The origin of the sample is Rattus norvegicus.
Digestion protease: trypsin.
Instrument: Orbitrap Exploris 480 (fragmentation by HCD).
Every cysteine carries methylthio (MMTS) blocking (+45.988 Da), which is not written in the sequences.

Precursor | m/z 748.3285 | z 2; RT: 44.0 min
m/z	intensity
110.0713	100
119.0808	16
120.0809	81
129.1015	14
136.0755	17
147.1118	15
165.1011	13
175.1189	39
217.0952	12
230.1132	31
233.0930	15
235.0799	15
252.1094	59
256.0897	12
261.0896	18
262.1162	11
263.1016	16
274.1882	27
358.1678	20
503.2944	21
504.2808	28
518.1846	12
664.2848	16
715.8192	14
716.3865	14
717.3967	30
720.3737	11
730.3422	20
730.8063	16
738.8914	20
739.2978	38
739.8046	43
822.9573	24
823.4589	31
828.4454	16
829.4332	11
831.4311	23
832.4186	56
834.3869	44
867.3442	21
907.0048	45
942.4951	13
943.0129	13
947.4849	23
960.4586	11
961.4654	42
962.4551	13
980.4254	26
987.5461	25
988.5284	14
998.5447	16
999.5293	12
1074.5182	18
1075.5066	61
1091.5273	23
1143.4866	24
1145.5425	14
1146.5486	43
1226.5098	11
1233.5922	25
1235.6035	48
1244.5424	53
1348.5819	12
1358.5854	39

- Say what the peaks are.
  175.1189	y1+
867.3442	y7+
980.4254	y8+
1143.4866	y9+
1244.5424	y10+
1358.5854	y11+
252.1094	b2+
235.0799	b2-NH3+
739.8046	p-NH3++
110.0713	imm H
136.0755	imm Y

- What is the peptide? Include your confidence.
  * HNTYLQECTGQR (prob. 99%)

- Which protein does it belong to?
  E3 ubiquitin-protein ligase UBR4 (Ubr4, Q2TL32), residues 4950 to 4961.

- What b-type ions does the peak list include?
  b2.

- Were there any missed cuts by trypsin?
  The peptide contains none.